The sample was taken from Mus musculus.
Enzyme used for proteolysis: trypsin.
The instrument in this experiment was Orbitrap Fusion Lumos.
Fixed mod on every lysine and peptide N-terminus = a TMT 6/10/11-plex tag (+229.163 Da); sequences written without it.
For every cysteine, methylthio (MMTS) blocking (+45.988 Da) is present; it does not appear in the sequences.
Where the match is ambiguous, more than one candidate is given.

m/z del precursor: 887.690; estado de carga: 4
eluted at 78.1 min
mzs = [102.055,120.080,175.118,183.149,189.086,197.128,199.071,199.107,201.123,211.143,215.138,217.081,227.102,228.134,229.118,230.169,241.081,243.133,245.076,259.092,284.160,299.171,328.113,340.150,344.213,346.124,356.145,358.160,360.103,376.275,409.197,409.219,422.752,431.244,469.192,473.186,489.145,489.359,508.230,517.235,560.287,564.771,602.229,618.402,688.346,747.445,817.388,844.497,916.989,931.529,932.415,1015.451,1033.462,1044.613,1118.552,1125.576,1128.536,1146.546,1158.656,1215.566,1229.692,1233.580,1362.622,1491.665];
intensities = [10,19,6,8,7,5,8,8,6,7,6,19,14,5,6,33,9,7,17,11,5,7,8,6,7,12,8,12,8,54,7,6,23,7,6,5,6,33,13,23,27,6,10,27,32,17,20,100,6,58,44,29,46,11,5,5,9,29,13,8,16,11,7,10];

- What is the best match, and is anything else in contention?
  - NSEQEDTLSEELDEDELLANLSPEELK 0.99

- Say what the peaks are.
  y(1)	376.28
y(2)	489.36
y(3)	618.40
y(4)	747.45
y(5)	844.50
y(5)^2	422.75
y(6)	931.53
y(7)	1044.61
y(8)	1158.66
y(9)	1229.69
b(1)	344.21
b(2)	431.24
b(3)	560.29
b(4)	688.35
b(5)	817.39
b(6)	932.42
b(7)	1033.46
b(8)	1146.55
b(9)	1233.58
b(10)	1362.62
b(11)	1491.67
b(7)-H2O	1015.45
b(8)-H2O	1128.54
b(9)-H2O	1215.57
a(8)	1118.55
internal SE-CO	189.09
internal TL-H2O	197.13
internal SE-H2O	199.07
internal PE-CO	199.11
internal LS	201.12
internal TL	215.14
internal SE	217.08
internal PE	227.10
internal NL	228.13
internal LD	229.12
internal EE-H2O	241.08
internal EL	243.13
internal ED	245.08
internal EE	259.09
internal LAN	299.17
internal EDT-H2O	328.11
internal ELD-H2O	340.15
internal EDT	346.12
internal PEE	356.15
internal ELD	358.16
internal DED	360.10
internal LDED	473.19
internal DEDE	489.15
E immonium	102.06
intact tag	230.17